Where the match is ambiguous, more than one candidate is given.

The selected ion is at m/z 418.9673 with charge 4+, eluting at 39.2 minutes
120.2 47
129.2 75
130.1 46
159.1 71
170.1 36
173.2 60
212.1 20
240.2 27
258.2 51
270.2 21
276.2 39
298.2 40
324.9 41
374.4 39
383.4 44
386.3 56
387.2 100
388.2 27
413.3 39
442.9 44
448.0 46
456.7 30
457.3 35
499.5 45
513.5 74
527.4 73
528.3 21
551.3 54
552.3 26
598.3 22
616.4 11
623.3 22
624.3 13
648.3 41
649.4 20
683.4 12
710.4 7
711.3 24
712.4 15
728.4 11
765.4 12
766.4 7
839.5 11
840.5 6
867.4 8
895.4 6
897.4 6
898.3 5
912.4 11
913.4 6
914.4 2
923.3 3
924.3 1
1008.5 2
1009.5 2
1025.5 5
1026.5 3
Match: WKPEHSFLPFQEK
Certainty: 90%
Next best: n/a
Chemical formula: C81H113N19O20; Calculated mass: 1671.8409 Da; Bond coverage: 5 of 12; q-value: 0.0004; Observed mass: 1671.840 Da; Order taken from the database: W1-S6, F10-Q11, E12-K13
Peak identities:
b8 2+: 513.5
immonium W: 159.1
y4: 551.3
immonium F: 120.2
b6 2+: 383.4
y5 2+: 324.9
y5: 648.3
y2: 276.2
b7 2+: 456.7
y4 isotope: 552.3
y5 isotope: 649.4
b6: 765.4
b7: 912.4
b6 isotope: 766.4
b7-NH3: 895.4
b7 isotope: 913.4
b8: 1025.5
b8 isotope: 1026.5
b8-NH3: 1008.5
b8-NH3 isotope: 1009.5

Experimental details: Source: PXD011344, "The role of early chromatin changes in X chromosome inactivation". The sample was sourced from Mus musculus. Proteins were cut into peptides with trypsin. The fragmentation method was HCD, and the measurements were made on Orbitrap Fusion. Low-resolution MS/MS; allow 0.5 m/z on fragment masses.